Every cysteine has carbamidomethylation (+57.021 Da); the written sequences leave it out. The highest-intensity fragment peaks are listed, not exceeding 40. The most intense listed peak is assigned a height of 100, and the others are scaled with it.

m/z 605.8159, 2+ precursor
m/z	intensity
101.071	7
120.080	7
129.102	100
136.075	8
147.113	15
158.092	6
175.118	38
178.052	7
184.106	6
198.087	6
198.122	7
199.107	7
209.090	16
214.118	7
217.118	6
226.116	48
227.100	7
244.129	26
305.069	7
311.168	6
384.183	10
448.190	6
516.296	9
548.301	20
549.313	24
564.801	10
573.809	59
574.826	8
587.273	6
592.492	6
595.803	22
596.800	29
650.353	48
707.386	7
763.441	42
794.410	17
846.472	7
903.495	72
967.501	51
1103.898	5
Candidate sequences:
* DKGM[+15.9949]LTGGLFR: confident, 99%
Modifications: oxidation on M4
Calculated mass: 1209.6176 Da
Backbone bonds with an ion: 6 of 10
Protein match: Bacillopeptidase F (bpr, P16397)
Position in protein: 1026-1036
Order not shown by the fragments: G3-M4, G7-F10
Fragment assignments: y9 967.501, y6 650.353, b2-H2O 226.116, y7 763.441, y1 175.118, precursor-H2O^2 596.800, b2 244.129, y5 549.313, y10^2 548.301, b2-NH3 227.100, imm F 120.080, b4 448.190, y1-NH3 158.092

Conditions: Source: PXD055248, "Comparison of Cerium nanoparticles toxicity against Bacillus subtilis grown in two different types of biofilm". Sample species: Bacillus subtilis. The study compares the proteome of Bacillus subtilis grown in two biofilm modes, pellicle biofilm and swarming, and the bacterial response to cerium oxide and SiO2 nanoparticles at high and low concentrations in each mode. Shotgun proteomics was used to find differences linked to growth mode, such as sporulation, and to nanoparticle exposure, such as iron homeostasis. The sample: strain: NCIB3610. The proteins had been digested by trypsin. The spectra were recorded on Q Exactive.